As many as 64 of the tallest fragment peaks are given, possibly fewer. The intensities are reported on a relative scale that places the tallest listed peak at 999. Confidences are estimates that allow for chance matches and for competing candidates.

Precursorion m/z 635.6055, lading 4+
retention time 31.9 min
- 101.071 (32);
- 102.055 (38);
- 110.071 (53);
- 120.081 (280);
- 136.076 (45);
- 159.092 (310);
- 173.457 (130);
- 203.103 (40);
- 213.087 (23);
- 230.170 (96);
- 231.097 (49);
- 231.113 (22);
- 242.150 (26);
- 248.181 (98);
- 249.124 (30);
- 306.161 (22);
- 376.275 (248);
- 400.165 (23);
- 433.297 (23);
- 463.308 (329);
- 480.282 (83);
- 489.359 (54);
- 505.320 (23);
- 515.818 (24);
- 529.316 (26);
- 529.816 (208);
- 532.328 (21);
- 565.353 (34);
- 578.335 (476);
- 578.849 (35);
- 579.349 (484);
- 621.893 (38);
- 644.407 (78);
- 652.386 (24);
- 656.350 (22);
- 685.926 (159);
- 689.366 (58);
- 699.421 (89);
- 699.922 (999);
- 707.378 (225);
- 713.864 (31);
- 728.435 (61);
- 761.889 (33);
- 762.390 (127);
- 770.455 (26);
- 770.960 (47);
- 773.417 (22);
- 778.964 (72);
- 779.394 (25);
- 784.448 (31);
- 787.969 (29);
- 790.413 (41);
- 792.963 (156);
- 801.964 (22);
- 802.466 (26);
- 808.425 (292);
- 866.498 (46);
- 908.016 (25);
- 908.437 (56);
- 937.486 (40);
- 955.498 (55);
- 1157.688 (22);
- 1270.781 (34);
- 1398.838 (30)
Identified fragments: 699.922 = b8^2, 579.349 = b6^2, 578.335 = y3, 463.308 = y2, 159.092 = W immonium, 808.425 = y5, 120.081 = F immonium, 376.275 = y1, 707.378 = y4, 529.816 = b5^2, 792.963 = b9^2, 230.170 = whole tag, 480.282 = b4^2, 689.366 = y4-H2O, 955.498 = y6, 231.097 = internal TE, 866.498 = b10^2, 790.413 = y5-H2O, 937.486 = y6-H2O, 203.103 = internal TE-CO, 102.055 = E immonium, 1270.781 = b7, 101.071 = Q immonium, 784.448 = b9-NH3^2, 1398.838 = b8, 249.124 = internal FT, 242.150 = internal LQ, 908.016 = b11-H2O^2, 213.087 = internal TE-H2O, 231.113 = internal FT-H2O, 1157.688 = b6
Top candidate: [+229.1629]-ENK[+229.1629]EVVLQWFTEN[+0.9840]SK[+229.1629] (confidence 99%)
Modified residues: a TMT 6/10/11-plex tag on the N-terminus, a TMT 6/10/11-plex tag on K3, deamidation on N13 and a TMT 6/10/11-plex tag on K15
Monoisotopic mass: 2538.3938 Da
Intensity explained: 75%
Cleavages seen: 11 of 14
From protein: Aminopeptidase N (ANPEP, P15144)
Protein positions: 953-967
Observed mass: 2538.393 Da

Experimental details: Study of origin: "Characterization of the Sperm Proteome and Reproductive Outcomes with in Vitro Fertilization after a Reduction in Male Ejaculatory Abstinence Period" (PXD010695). organism=Homo sapiens. Experimental condition: material: sperm from semen; clinical group: normal. Digestion enzyme: trypsin. For these measurements the instrument was Orbitrap Fusion and fragmentation was done by HCD.